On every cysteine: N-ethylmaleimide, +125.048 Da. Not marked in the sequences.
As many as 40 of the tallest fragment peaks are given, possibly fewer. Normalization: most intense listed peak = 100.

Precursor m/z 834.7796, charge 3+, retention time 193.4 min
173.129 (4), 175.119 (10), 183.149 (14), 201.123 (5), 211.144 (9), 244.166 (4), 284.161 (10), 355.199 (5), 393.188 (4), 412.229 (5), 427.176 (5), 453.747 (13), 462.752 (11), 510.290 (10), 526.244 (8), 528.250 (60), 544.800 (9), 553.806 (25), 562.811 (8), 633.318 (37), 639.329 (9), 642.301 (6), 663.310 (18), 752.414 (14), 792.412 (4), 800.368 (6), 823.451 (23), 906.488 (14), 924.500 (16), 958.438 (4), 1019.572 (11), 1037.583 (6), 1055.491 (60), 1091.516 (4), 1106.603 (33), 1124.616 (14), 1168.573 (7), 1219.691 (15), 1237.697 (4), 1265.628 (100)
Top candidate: M(+15.99)AAHVLLATLSIPLPSAHPEFDR (confidence 99%)
PTMs: oxidation on M1; Elemental formula: C113H180N30O32S; Calculated monoisotopic mass: 2501.3101 Da; Mass error: +2.8 ppm; Share of listed intensity explained: 93%; Backbone bonds with an ion: 15 of 22; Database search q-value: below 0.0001; Species: Drosophila melanogaster; Precursor neutral mass: 2501.317 Da; Order not shown by the fragments: M1-H4, S16-A17, P19-D22
Matched peaks: 173.129 int LS-CO, 175.119 y1+, 183.149 int IP-CO, 201.123 int LS, 211.144 int IP, 393.188 int PSAH, 412.229 b8++, 427.176 b4+, 453.747 b9-H2O++, 462.752 b9++, 510.290 b10-H2O++, 526.244 b5+, 528.250 y9++, 553.806 b11-H2O++, 562.811 b11++, 633.318 y11++, 639.329 b6+, 663.310 y5+, 752.414 b7+, 800.368 y6+, 823.451 b8+, 906.488 b9-H2O+, 924.500 b9+, 958.438 y8+, 1019.572 b10-H2O+, 1037.583 b10+, 1055.491 y9+, 1106.603 b11-H2O+, 1124.616 b11+, 1168.573 y10+, 1219.691 b12-H2O+, 1237.697 b12+, 1265.628 y11+

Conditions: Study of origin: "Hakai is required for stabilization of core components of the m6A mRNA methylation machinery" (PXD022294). Derived from Drosophila melanogaster. The sample: strain: S2R+; material: cells; genotype: control knockdown (lacZ dsRNA). The peptides result from digestion with trypsin. Fragmentation was carried out by HCD, with Q Exactive Plus as the instrument.